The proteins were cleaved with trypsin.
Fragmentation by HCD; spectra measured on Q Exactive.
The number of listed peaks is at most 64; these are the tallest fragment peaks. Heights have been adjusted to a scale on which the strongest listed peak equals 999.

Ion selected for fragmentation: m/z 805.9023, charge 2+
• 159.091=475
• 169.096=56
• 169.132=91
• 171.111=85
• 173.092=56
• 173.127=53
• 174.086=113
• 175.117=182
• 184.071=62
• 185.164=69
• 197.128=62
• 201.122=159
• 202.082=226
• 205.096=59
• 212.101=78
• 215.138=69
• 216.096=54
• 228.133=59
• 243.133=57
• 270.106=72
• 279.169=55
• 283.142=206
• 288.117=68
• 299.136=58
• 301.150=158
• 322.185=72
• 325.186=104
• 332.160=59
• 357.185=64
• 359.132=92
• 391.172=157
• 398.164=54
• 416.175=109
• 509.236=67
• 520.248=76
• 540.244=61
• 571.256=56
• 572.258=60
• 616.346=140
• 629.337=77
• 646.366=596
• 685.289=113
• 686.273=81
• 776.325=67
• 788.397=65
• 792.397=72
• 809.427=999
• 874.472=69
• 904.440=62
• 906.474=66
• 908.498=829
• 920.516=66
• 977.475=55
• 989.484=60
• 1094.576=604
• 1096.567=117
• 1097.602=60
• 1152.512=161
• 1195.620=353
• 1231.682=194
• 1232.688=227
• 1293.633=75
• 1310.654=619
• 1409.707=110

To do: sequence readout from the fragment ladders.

The precursor ion (m/z 805.9023, charge 2+) has a neutral mass of 1609.790 Da.

The y ions, taken from the C-terminus, build up from water plus a proton (19.018):
y1 175.117: +156.099 = R
y2 322.185: +147.068 = F
y? 646.366: +324.181 = a stretch of undetermined residues
y? 809.427: +163.061 = Y
y? 908.498: +99.071 = V
y? 1094.576: +186.078 = W
y? 1195.620: +101.044 = T
y? 1310.654: +115.034 = D
y? 1409.707: +99.053 = V
Gap from the last y ion to MH+: 201.09 = a gap, perhaps N + S

b series, N-terminal residue first, counted from a proton (1.007):
b2 202.082: +201.075 = a gap, perhaps N + S
b3 301.150: +99.068 = V
b4 416.175: +115.025 = D

Putting the steps together: <gap 201.075>VDTWVY<gap 324.181>FR. This is not a full sequence.

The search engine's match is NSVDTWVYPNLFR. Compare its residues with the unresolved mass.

201.075 = NS (calculated 201.075)
324.181 = PNL (calculated 324.180)
Total: 1609.789 Da calculated, 1609.790 Da from the precursor.

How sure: 99%
Peak annotations: 159.091 [immonium W]; 174.086 [a2]; 175.117 [y1]; 184.071 [b2-H2O]; 202.082 [b2]; 212.101 [internal PN]; 228.133 [internal NL]; 283.142 [b3-H2O]; 301.150 [b3]; 322.185 [y2]; 325.186 [internal PNL]; 398.164 [b4-H2O]; 416.175 [b4]; 629.337 [y5-NH3]; 646.366 [y5]; 685.289 [b6-H2O]; 686.273 [b6-NH3]; 792.397 [y6-NH3]; 809.427 [y6]; 908.498 [y7]; 1094.576 [y8]; 1195.620 [y9]; 1293.633 [y10-NH3]; 1310.654 [y10]; 1409.707 [y11]